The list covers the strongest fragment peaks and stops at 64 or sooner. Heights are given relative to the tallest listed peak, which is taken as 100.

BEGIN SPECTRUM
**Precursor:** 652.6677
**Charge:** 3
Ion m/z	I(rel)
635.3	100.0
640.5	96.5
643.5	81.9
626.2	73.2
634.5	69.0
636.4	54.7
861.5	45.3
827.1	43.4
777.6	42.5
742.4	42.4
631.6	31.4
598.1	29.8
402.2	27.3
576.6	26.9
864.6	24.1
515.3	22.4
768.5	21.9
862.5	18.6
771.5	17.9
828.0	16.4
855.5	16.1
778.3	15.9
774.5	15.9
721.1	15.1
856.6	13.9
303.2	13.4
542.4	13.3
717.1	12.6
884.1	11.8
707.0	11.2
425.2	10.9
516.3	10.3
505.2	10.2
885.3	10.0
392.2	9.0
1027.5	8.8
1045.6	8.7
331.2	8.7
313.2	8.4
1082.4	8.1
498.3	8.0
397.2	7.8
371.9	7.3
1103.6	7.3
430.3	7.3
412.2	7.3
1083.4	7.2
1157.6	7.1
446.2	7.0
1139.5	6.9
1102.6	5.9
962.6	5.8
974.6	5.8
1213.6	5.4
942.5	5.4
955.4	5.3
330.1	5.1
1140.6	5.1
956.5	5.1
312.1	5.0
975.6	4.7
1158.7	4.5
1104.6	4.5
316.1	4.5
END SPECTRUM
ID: EVFFM[Oxidation]NTQ[Deamidated]SIVQLVQR 50%; or EVFFM[Oxidation]N[Deamidated]TQSIVQLVQR 45%
Protein's organism: Homo sapiens; Precursor neutral mass: 1954.981 Da
Fragment annotation, assuming the first: y2 (303.2), y6 2+ (371.9), y3 (402.2), y4-NH3 (498.3), b4-H2O (505.2), y4 (515.3), y4 isotope (516.3), b9-H2O 2+ (542.4), y5 or y11 2+ (643.5), y6 (742.4), b13 2+ (777.6), b14 2+ (827.1), y7 (855.5), y14 2+ (864.6), y8 (942.5)

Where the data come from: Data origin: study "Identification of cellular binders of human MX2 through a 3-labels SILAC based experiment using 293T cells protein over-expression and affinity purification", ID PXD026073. The sample was prepared from Homo sapiens. The sample: strain: 293T; material: cell lysate; extract: streptavidin affinity purification. Digested with trypsin. Spectra were acquired on LTQ Orbitrap Velos. Fragments were measured at unit resolution, so match them within 0.5 m/z.